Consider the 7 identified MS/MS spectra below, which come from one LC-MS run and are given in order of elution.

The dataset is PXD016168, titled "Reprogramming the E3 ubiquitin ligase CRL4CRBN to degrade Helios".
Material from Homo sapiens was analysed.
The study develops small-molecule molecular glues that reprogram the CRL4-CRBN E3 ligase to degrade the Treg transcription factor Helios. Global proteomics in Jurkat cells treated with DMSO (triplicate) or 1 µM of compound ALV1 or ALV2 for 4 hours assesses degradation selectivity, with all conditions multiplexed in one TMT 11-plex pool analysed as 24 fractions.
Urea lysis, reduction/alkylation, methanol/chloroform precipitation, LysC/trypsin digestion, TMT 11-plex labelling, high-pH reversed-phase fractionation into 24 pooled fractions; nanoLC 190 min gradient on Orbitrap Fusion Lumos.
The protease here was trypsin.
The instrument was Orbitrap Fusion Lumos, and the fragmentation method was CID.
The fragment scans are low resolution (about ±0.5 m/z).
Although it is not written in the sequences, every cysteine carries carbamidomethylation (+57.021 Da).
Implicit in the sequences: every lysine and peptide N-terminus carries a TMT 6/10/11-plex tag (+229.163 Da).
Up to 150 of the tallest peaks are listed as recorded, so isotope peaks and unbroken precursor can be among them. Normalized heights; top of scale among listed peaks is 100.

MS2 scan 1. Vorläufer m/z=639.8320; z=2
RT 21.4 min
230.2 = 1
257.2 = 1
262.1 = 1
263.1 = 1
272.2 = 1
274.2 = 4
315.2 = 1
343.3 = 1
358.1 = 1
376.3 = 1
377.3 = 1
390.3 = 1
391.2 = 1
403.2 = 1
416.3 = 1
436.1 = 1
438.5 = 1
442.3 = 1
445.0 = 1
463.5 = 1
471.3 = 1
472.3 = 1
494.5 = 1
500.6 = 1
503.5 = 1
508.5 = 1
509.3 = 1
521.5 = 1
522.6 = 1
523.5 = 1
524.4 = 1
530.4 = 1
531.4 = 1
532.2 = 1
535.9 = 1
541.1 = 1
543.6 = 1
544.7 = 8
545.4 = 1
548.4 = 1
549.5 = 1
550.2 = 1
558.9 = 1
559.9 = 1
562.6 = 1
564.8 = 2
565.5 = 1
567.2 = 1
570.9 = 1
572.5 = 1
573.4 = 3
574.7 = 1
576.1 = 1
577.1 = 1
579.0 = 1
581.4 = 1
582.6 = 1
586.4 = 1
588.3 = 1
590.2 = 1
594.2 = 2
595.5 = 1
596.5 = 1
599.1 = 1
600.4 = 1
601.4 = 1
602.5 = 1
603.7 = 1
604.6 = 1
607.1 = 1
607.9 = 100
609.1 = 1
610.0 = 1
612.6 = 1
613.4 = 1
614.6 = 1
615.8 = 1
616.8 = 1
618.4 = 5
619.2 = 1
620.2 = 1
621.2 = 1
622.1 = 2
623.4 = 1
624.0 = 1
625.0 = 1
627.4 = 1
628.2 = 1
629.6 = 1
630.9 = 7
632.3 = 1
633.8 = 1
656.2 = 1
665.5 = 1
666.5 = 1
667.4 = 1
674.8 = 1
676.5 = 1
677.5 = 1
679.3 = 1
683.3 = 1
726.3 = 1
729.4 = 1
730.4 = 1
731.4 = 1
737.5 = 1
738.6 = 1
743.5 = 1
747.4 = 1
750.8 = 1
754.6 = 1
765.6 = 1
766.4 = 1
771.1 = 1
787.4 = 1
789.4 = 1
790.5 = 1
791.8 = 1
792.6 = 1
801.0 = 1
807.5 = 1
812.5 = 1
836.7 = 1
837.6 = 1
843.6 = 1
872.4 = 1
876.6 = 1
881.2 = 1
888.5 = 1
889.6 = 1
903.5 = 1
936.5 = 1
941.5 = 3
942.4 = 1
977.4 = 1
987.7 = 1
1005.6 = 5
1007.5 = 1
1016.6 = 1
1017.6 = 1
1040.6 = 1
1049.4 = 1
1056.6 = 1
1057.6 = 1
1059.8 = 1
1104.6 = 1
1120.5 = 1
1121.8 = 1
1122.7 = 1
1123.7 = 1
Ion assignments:
- 274.2: y2 +VR
- 1005.6: b6
- 630.9: precursor-H2O 2+
Plausible peptides:
  IEQM(+15.99)EEVR: fairly high

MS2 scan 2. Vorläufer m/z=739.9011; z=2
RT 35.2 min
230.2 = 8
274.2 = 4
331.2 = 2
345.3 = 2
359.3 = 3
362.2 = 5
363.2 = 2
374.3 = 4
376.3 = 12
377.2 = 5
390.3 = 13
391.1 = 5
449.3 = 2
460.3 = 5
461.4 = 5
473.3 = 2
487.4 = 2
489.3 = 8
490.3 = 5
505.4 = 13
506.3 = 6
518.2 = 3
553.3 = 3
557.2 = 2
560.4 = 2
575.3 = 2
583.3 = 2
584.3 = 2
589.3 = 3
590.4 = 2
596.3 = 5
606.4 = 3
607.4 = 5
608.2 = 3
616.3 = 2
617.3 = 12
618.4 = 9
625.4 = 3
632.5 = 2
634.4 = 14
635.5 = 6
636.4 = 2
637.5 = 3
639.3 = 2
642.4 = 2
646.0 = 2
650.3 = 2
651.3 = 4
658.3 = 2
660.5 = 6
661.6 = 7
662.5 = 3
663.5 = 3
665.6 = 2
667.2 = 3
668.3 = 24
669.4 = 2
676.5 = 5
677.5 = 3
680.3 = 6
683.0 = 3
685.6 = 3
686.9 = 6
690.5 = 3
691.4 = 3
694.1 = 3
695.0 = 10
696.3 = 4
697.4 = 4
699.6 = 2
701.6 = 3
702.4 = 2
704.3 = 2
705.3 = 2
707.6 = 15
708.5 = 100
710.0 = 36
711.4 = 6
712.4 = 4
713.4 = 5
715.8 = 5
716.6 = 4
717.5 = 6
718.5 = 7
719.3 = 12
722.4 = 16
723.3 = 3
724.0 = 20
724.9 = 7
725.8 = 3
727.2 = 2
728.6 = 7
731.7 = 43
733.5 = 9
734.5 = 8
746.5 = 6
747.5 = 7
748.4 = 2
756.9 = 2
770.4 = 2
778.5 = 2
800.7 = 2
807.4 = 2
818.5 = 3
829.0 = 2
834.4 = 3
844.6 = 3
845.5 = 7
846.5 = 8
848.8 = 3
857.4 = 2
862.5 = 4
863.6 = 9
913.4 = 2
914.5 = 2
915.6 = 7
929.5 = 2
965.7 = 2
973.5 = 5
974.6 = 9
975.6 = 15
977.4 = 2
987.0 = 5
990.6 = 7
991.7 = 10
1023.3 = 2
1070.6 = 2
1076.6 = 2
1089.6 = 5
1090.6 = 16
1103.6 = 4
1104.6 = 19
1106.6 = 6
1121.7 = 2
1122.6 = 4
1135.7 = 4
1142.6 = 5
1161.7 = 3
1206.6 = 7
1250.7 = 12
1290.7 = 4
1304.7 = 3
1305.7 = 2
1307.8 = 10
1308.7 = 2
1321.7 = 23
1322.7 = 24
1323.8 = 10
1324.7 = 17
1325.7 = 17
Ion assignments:
- 376.3: y1 +K
- 505.4: y2 +E
- 634.4: y3 +E
- 733.5: y4 +V
- 862.5: y5 +E
- 990.6: y6 +Q
- 1089.6: y7 +V
- 390.3: b1 +C
- 489.3: b2 +V
- 617.3: b3 +Q
- 746.5: b4 +E
- 974.6: b6 +VE
- 1103.6: b7 +E
- 359.3: y1-NH3
- 973.5: y6-NH3
- 362.2: a1
- 589.3: a3
- 391.1: b1 isotope
- 635.5: y3 isotope
Plausible peptides:
  CVQEVEEK: high

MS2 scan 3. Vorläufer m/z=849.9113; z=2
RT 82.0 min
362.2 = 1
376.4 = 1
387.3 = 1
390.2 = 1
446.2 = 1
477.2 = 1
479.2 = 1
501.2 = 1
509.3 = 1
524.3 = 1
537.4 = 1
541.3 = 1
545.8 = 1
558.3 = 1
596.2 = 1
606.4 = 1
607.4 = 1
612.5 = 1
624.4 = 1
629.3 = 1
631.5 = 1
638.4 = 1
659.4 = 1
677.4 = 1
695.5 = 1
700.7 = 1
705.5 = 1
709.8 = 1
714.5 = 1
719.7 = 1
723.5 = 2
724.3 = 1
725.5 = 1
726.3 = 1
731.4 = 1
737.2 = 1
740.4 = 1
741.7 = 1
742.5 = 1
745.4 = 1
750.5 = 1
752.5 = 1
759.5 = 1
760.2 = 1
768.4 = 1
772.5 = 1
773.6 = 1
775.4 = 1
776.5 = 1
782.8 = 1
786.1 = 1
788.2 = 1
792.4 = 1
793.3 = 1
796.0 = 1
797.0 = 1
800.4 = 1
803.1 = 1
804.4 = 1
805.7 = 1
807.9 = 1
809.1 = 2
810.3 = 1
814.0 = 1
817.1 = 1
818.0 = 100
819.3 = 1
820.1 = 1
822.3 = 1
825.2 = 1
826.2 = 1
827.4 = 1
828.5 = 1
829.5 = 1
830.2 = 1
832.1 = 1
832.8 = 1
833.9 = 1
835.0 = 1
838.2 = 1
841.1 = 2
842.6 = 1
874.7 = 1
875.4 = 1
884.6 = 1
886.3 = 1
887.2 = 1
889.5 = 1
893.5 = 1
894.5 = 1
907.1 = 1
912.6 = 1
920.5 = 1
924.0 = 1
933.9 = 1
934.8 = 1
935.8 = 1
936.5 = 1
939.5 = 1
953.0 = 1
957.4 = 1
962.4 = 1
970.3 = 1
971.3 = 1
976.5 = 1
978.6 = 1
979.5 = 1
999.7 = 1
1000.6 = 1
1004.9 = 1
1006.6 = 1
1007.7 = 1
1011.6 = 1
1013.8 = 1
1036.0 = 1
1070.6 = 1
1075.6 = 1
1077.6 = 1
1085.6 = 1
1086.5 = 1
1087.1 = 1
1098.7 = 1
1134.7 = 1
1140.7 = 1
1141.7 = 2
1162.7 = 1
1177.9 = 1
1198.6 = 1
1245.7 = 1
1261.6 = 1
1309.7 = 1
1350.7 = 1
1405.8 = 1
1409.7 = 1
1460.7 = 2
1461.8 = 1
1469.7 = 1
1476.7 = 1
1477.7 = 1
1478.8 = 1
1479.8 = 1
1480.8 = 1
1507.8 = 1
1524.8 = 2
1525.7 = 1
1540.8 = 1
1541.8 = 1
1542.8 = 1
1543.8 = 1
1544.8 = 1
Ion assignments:
- 1524.8: b12
- 1525.7: b12 isotope
Plausible peptides:
  CFSVSM(+15.99)LAGPNDR: fairly high

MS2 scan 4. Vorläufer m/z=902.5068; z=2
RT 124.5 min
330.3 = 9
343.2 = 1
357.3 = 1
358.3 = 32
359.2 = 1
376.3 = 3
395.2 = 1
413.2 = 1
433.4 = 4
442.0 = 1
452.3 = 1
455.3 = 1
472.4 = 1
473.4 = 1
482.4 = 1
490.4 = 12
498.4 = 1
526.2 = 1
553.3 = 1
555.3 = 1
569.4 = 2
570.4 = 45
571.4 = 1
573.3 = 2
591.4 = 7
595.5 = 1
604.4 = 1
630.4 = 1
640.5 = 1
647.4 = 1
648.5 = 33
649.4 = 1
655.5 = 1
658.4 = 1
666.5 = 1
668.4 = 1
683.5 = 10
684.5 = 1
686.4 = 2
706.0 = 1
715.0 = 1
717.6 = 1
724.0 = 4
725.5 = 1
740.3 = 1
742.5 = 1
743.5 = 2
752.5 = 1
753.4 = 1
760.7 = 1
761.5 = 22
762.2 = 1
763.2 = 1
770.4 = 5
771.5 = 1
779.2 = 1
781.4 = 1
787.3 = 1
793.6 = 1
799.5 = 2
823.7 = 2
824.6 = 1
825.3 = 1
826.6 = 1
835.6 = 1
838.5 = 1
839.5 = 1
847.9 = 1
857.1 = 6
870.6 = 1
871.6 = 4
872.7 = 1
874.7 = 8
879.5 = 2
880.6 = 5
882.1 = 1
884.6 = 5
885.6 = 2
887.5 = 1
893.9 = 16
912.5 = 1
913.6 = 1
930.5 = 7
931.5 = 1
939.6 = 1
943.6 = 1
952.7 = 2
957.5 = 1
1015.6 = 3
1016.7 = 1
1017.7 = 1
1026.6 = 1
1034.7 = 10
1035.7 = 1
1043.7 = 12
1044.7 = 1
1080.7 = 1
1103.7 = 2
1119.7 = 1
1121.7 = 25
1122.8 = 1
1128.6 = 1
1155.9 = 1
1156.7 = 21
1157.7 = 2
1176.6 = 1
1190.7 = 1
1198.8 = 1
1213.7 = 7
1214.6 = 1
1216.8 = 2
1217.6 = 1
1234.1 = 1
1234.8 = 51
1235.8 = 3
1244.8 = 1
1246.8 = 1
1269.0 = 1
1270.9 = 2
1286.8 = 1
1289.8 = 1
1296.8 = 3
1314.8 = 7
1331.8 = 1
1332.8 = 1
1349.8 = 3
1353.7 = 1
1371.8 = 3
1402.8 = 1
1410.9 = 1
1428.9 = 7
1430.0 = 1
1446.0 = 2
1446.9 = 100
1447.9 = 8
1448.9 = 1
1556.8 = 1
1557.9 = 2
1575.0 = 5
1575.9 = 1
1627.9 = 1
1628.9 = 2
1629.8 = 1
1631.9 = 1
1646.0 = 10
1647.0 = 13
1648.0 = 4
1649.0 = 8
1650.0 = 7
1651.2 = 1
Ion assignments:
- 376.3: y1 +K
- 433.4: y2 +G
- 490.4: y3 +G
- 591.4: y4 +T
- 648.5: y5 +G
- 761.5: y6 +L
- 874.7: y7 +I
- 1034.7: y8 +C
- 1121.7: y9 +S
- 1234.8: y10 +I
- 1349.8: y11 +D
- 1446.9: y12 +P
- 724.0: y12 2+
- 358.3: b1 +Q
- 570.4: b3 +PD
- 683.5: b4 +I
- 770.4: b5 +S
- 930.5: b6 +C
- 1043.7: b7 +I
- 1156.7: b8 +L
- 1213.7: b9 +G
- 1314.8: b10 +T
- 1371.8: b11 +G
- 1216.8: y10-H2O
- 1296.8: b10-H2O
- 330.3: a1
- 1015.6: a7
- 893.9: precursor-H2O 2+
- 359.2: b1 isotope
- 571.4: b3 isotope
- 649.4: y5 isotope
- 684.5: b4 isotope
- 771.5: b5 isotope
- 931.5: b6 isotope
- 1035.7: y8 isotope
- 1044.7: b7 isotope
- 1122.8: y9 isotope
- 1157.7: b8 isotope
- 1214.6: b9 isotope
- 1217.6: y10-H2O isotope
- 1235.8: y10 isotope
- 1447.9: y12 isotope
Plausible peptides:
  QPDISCILGTGGK: high

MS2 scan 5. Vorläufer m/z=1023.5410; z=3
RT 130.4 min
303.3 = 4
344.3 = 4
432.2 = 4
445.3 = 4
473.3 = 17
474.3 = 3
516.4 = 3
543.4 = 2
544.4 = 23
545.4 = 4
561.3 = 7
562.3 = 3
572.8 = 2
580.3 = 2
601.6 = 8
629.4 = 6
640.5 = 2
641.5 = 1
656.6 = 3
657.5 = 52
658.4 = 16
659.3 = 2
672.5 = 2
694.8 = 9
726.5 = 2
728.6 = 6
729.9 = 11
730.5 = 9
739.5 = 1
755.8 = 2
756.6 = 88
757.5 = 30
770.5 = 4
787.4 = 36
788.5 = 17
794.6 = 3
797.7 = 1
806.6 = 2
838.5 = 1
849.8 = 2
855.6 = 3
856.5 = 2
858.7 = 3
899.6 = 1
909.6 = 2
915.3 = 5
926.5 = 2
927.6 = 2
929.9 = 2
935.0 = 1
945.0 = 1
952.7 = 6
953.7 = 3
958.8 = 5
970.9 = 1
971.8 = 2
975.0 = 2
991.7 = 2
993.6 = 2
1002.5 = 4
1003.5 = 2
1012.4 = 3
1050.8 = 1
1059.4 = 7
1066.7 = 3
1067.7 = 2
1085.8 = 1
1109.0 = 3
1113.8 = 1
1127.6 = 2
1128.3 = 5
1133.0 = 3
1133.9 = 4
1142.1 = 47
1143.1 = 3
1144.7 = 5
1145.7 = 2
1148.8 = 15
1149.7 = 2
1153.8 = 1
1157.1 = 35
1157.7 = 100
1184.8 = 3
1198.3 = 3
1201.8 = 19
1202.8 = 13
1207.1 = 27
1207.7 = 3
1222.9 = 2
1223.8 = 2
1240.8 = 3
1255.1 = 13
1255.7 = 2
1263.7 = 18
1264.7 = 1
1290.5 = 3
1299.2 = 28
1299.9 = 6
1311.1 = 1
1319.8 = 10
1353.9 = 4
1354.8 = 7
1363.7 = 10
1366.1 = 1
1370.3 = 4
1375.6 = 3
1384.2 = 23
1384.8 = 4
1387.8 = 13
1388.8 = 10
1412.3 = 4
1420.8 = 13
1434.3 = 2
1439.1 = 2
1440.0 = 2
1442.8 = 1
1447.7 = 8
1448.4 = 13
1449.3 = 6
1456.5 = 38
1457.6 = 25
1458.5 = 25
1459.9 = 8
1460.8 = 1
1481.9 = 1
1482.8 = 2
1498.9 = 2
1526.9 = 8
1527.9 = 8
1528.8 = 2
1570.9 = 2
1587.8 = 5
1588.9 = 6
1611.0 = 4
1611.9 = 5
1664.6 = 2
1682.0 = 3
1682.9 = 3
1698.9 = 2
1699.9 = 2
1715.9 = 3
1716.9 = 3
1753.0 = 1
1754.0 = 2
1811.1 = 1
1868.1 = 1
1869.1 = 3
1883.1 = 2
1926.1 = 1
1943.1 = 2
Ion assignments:
- 303.3: y2 +QR
- 432.2: y3 +E
- 561.3: y4 +E
- 787.4: y6 +PE
- 1144.7: y7 +K
- 1201.8: y8 +G
- 1387.8: y9 +W
- 694.8: y9 2+
- 729.9: y10 2+ +A
- 1587.8: y11 +E
- 794.6: y11 2+
- 1715.9: y12 +Q
- 858.7: y12 2+
- 1157.1: y18 2+
- 1207.1: y19 2+ +V
- 1263.7: y20 2+ +L
- 1299.2: y21 2+ +A
- 1363.7: y22 2+ +E
- 344.3: b1 +N
- 473.3: b2 +E
- 544.4: b3 +A
- 657.5: b4 +L
- 756.6: b5 +V
- 952.7: b7 +PV
- 1066.7: b8 +N
- 1240.8: b10 +SS
- 1353.9: b11 +L
- 1481.9: b12 +Q
- 1611.0: b13 +E
- 1682.0: b14 +A
- 1868.1: b15 +W
- 1142.1: b17 2+ +GK
- 1255.1: b19 2+ +PE
- 1384.2: b21 2+ +EE
- 543.4: y4-H2O
- 770.5: y6-NH3
- 1127.6: y7-NH3
- 1184.8: y8-NH3
- 1570.9: y11-NH3
- 1698.9: y12-NH3
- 640.5: b4-NH3
- 1223.8: b10-NH3
- 445.3: a2
- 516.4: a3
- 629.4: a4
- 728.6: a5
- 474.3: b2 isotope
- 545.4: b3 isotope
- 562.3: y4 isotope
- 658.4: b4 isotope
- 757.5: b5 isotope
- 788.5: y6 isotope
- 953.7: b7 isotope
- 1145.7: y7 isotope
- 1202.8: y8 isotope
- 1388.8: y9 isotope
- 1482.8: b12 isotope
- 1611.9: b13 isotope
- 1682.9: b14 isotope
- 1699.9: y12-NH3 isotope
- 1716.9: y12 isotope
Plausible peptides:
  NEALVPVNSSLQEAWGKPEEEQR: high

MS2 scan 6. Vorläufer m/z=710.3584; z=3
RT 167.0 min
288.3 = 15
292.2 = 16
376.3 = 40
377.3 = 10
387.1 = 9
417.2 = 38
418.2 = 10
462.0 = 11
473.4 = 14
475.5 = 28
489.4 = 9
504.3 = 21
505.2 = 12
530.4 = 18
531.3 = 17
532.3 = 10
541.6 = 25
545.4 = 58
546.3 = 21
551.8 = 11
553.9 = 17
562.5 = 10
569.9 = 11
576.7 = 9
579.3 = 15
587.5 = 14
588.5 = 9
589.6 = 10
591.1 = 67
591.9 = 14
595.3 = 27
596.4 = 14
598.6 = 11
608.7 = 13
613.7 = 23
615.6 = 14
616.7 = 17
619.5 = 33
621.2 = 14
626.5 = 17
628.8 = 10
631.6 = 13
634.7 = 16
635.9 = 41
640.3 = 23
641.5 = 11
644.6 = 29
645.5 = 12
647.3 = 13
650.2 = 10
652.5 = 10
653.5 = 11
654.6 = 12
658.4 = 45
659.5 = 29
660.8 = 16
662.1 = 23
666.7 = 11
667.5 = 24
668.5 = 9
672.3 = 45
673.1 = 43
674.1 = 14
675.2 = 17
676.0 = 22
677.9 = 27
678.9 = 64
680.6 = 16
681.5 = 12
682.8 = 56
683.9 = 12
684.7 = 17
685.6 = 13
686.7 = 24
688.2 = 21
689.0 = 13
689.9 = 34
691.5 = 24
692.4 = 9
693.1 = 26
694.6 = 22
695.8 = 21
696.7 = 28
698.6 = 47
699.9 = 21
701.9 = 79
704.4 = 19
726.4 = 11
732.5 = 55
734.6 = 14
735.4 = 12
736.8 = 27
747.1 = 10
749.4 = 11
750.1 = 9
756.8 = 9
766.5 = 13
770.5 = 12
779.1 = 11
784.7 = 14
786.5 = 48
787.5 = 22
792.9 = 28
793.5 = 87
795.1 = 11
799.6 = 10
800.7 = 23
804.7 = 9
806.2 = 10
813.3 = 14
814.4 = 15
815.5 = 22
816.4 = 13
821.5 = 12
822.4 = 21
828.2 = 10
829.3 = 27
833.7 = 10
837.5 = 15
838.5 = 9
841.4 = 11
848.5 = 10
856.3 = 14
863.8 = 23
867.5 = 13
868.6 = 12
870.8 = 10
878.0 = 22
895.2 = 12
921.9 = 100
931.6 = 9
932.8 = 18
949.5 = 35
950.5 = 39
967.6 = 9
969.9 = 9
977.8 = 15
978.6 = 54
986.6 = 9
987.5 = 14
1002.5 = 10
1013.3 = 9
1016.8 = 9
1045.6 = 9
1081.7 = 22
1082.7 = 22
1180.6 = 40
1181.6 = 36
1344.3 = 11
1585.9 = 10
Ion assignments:
- 288.3: y2 +LR
- 417.2: y3 +E
- 545.4: y4 +Q
- 658.4: y5 +L
- 786.5: y6 +Q
- 949.5: y7 +Y
- 475.5: y7 2+
- 595.3: b3 +DSY
- 837.5: b5 +LE
- 1180.6: b8 +EDV
- 591.1: b8 2+
- 672.3: b9 2+ +Y
- 792.9: b11 2+ +QL
- 921.9: b13 2+ +QE
- 418.2: y3 isotope
- 546.3: y4 isotope
- 596.4: b3 isotope
- 787.5: y6 isotope
- 838.5: b5 isotope
- 1181.6: b8 isotope
Plausible peptides:
  DSYLEEDVYQLQELR: high

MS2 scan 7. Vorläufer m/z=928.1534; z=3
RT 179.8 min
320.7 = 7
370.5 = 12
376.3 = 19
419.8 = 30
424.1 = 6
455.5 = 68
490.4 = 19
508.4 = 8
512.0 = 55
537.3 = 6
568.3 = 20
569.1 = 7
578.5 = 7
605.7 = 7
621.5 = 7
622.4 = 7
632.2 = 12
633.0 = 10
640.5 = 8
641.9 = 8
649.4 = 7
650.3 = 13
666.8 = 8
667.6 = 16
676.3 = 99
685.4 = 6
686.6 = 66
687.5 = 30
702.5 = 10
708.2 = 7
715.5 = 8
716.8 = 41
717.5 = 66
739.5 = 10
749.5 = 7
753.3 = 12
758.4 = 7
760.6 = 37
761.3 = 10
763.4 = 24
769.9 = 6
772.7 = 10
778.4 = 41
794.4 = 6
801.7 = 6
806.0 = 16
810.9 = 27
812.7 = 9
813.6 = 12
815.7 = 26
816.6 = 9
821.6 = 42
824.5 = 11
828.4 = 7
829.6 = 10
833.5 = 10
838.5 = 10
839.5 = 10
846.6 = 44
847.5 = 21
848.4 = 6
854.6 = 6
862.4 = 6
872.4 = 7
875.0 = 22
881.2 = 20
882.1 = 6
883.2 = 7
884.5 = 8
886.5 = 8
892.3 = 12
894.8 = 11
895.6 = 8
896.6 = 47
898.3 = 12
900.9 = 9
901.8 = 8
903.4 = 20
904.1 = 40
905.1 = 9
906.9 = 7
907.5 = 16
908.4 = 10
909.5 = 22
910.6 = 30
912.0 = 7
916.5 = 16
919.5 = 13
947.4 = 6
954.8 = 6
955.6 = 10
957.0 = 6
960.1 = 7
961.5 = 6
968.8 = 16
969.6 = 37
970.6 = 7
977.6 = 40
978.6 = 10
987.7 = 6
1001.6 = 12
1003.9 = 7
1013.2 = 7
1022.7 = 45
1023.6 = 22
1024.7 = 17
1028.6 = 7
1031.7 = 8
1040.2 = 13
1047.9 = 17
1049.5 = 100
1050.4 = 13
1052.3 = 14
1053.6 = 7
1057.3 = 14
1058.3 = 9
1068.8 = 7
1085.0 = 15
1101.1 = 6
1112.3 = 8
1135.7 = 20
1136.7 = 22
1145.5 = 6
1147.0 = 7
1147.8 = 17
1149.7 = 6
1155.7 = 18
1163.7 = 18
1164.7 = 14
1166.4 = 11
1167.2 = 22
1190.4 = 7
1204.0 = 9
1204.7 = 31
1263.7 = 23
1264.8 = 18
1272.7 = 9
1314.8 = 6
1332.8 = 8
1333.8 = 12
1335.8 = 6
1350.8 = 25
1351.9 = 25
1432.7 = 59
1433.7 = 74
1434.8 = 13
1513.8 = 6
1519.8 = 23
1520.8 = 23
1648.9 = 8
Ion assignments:
- 376.3: y1 +K
- 490.4: y2 +N
- 686.6: y4 +PV
- 846.6: y5 +C
- 977.6: y6 +M
- 1163.7: y7 +W
- 1335.8: y9 +GD
- 1432.7: y10 +P
- 716.8: y10 2+
- 1519.8: y11 +S
- 760.6: y11 2+
- 824.5: y12 2+ +Q
- 881.2: y13 2+ +L
- 1136.7: y18 2+
- 739.5: b5
- 370.5: b5 2+
- 838.5: b6 +V
- 419.8: b6 2+
- 909.5: b7 +A
- 455.5: b7 2+
- 512.0: b8 2+ +I
- 1135.7: b9 +L
- 1263.7: b10 +Q
- 1350.8: b11 +S
- 676.3: b11 2+
- 753.3: b13 2+ +PG
- 1049.5: b17 2+
- 622.4: b4-H2O
- 1332.8: b11-H2O
- 715.5: b12-H2O 2+
- 894.8: b15-H2O 2+
- 1040.2: b17-H2O 2+
- 1022.7: b8 or y16 2+
- 687.5: y4 isotope
- 847.5: y5 isotope
- 978.6: y6 isotope
- 1164.7: y7 isotope
- 1264.8: b10 isotope
- 1351.9: b11 isotope
- 1520.8: y11 isotope
Plausible peptides:
  GHSEVVAILQSPGDWMCPVNK: high